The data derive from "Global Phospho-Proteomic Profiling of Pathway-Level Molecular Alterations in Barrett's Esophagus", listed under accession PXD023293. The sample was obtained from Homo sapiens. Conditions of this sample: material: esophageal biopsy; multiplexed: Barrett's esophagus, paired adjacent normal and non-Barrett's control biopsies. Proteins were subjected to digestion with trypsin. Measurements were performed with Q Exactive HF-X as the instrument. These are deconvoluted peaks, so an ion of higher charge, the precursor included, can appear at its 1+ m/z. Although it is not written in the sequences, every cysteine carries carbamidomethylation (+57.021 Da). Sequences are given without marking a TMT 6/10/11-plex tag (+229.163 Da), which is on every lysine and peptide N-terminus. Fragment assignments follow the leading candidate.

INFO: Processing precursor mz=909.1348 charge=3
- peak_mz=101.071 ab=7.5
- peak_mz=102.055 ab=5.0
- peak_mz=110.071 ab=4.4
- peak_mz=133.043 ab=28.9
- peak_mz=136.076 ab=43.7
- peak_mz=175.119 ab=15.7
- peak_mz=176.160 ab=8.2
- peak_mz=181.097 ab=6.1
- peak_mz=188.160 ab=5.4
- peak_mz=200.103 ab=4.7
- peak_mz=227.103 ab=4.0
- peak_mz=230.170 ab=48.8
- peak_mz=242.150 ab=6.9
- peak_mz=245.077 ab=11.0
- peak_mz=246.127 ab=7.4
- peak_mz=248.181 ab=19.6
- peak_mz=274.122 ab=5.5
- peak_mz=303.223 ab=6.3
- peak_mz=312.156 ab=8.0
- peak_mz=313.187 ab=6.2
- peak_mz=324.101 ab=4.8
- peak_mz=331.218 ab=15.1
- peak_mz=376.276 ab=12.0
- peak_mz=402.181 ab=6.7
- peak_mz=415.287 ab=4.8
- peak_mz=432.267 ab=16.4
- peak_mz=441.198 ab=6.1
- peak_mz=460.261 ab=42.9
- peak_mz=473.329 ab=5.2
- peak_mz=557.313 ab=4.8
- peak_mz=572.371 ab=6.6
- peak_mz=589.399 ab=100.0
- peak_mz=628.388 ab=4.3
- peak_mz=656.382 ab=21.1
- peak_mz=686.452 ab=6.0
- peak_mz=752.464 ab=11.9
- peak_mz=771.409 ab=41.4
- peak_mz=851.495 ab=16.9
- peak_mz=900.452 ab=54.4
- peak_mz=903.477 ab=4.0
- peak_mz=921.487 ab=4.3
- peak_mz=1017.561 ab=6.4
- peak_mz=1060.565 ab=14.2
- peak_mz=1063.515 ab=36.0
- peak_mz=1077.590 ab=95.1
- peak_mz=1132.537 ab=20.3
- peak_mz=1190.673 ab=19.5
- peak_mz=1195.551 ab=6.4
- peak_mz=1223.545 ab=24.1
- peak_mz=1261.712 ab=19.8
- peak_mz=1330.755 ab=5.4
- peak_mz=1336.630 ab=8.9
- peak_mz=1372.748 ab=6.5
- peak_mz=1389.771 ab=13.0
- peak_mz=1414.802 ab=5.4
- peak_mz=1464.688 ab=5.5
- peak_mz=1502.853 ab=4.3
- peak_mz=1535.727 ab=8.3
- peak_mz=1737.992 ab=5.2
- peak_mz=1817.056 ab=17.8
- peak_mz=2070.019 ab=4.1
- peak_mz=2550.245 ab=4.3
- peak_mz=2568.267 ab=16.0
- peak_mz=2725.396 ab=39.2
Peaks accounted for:
y_1 +R 175.119
y_3 +GK 589.399
y_5 +FD 851.495
y_7 +PE 1077.590
y_8 +L 1190.673
y_9 +A 1261.712
y_10 +Q 1389.771
y_11 +I 1502.853
y_15 2070.019
b_1 +T 331.218
b_2 +E 460.261
b_3 +P 557.313
b_4 +V 656.382
b_5 +D 771.409
b_6 +E 900.452
b_7 +Y 1063.515
b_8 +C 1223.545
b_9 +I 1336.630
b_10 +Q 1464.688
b_11 +A 1535.727
y_3-NH3 572.371
y_7-NH3 1060.565
y_10-NH3 1372.748
a_1 303.223
a_2 432.267
a_4 628.388
a_8 1195.551
precursor 2725.396
int. QA 200.103
int. EP 227.103
int. IQ 242.150
int. DE 245.077
int. CI-CO 246.127
int. CI 274.122
int. PVD 312.156
int. IQA 313.187
int. YC 324.101
int. CIQ 402.181
int. GK 415.287
int. EPVD 441.198
int. PEFDGK 903.477
imm. Q 101.071
imm. E 102.055
imm. C(cam) 133.043
imm. Y 136.076
whole tag 230.170
Peptide: TEPVDEYCIQALPEFDGKR (prob. 0.99)
Modified residues: only the fixed ones; Molecular formula: C115[13C]8H191N27[15N]2O38S; Precursor mass error: -0.3 ppm; Share of listed intensity explained: 84%; Backbone bonds with an ion: 15 of 18; Protein match: Endoplasmin (HSP90B1, P14625); Position in protein: 569-587; Protein's organism: Homo sapiens; Measured neutral mass: 2724.383 Da; Peptide ends: one end was not made by the enzyme; Stretches of unproven order: P13-E14, F15-D16, G17-K18